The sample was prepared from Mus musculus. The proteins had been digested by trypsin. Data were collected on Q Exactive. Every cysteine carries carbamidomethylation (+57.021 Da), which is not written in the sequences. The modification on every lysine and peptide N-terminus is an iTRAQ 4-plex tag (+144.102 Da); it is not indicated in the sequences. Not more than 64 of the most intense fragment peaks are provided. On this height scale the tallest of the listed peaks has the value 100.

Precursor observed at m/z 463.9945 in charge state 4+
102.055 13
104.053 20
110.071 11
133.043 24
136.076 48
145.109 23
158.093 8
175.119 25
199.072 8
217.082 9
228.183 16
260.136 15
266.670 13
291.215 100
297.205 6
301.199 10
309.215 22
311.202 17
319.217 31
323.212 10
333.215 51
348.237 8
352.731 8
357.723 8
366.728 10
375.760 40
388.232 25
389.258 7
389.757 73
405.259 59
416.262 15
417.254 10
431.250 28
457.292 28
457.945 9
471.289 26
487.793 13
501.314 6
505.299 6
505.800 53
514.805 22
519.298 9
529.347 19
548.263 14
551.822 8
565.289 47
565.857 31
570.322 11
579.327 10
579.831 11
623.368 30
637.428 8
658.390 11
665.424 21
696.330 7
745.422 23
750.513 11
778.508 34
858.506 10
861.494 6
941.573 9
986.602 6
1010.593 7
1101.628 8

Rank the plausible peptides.
KTFLYSEMCNK
Certainty: 0.99

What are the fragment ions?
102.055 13 imm E
104.053 20 imm M
110.071 11 unassigned
133.043 24 imm C(cam)
136.076 48 imm Y
145.109 23 intact tag
158.093 8 unassigned
175.119 25 unassigned
199.072 8 int(SE-H2O)
217.082 9 int(SE)
228.183 16 unassigned
260.136 15 unassigned
266.670 13 unassigned
291.215 100 y1
297.205 6 unassigned
301.199 10 unassigned
309.215 22 unassigned
311.202 17 unassigned
319.217 31 unassigned
323.212 10 unassigned
333.215 51 b3++
348.237 8 unassigned
352.731 8 unassigned
357.723 8 unassigned
366.728 10 unassigned
375.760 40 unassigned
388.232 25 y2-NH3
389.258 7 unassigned
389.757 73 b4++
405.259 59 y2
416.262 15 unassigned
417.254 10 unassigned
431.250 28 unassigned
457.292 28 unassigned
457.945 9 unassigned
471.289 26 b5++
487.793 13 unassigned
501.314 6 unassigned
505.299 6 unassigned
505.800 53 b6-H2O++
514.805 22 b6++
519.298 9 unassigned
529.347 19 unassigned
548.263 14 y3-NH3
551.822 8 unassigned
565.289 47 y3
565.857 31 unassigned
570.322 11 b7-H2O++
579.327 10 b7++
579.831 11 b7++ isotope
623.368 30 unassigned
637.428 8 a3
658.390 11 unassigned
665.424 21 b3
696.330 7 y4
745.422 23 unassigned
750.513 11 a4
778.508 34 b4
858.506 10 unassigned
861.494 6 unassigned
941.573 9 b5
986.602 6 unassigned
1010.593 7 b6-H2O
1101.628 8 unassigned

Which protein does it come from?
A-kinase anchor protein 4 (Akap4, Q60662), residues 297 to 307.

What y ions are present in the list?
y1, y2, y3 and y4.

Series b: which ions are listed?
b3, b4, b5, b6 and b7.

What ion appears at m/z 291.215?
Peak at m/z 291.215, assigned y1: the last residue (K), charge 1+.